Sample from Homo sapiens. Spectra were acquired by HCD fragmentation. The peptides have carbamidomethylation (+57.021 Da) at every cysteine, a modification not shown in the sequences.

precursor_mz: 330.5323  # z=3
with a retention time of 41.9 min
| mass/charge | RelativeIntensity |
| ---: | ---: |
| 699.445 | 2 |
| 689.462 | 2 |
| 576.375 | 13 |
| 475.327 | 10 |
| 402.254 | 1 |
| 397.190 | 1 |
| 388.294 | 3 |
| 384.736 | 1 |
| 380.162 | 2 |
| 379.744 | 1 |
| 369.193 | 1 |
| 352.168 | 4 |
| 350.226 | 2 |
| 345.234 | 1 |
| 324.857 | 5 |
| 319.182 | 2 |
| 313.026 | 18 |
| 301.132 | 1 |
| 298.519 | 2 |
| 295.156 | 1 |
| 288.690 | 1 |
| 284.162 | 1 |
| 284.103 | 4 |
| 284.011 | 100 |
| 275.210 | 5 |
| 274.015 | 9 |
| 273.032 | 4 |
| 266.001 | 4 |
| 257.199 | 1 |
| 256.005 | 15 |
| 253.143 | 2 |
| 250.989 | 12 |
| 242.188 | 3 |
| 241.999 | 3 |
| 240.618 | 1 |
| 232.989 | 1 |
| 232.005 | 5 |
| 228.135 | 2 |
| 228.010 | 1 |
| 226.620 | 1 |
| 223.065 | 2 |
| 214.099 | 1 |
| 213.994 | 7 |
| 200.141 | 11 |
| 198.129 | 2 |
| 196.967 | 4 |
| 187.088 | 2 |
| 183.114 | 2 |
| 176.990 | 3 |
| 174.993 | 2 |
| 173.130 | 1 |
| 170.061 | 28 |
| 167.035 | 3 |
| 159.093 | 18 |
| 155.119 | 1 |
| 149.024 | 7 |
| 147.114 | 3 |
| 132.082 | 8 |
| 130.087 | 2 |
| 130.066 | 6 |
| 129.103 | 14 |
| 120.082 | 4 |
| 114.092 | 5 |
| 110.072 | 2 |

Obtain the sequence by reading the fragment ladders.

For precursor m/z 330.5323 and charge 3+: neutral mass 988.575 Da.

In the y series, reading runs from the C-terminus and begins at water plus a proton (19.018):
y1 147.114: +128.096 = K
y2 275.210: +128.096 = K
y3 388.294: +113.084 = L/I
y4 475.327: +87.033 = S
y5 576.375: +101.048 = T
y6 689.462: +113.087 = L/I
From: last y ion; to: whole peptide (MH+); difference: 300.12 = possibly H + Y, or N + W (order not shown)

What the steps support is [300.12]LTSLKK; they leave the rest open. Leu and Ile weigh the same, so both are written L.

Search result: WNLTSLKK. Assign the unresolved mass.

WN weighs 300.122, for the gap of 300.12.
Total: 988.571 Da calculated, 988.575 Da from the precursor.

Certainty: secure
Annotated peaks:
129.103	y1-H2O
130.087	y1-NH3
147.114	y1
159.093	immonium W
257.199	y2-H2O
275.210	y2
284.103	b2-NH3
288.690	y5++
301.132	b2
324.857	parent-NH3+++
345.234	y6++
388.294	y3
397.190	b3-NH3
402.254	y7++
475.327	y4
576.375	y5
689.462	y6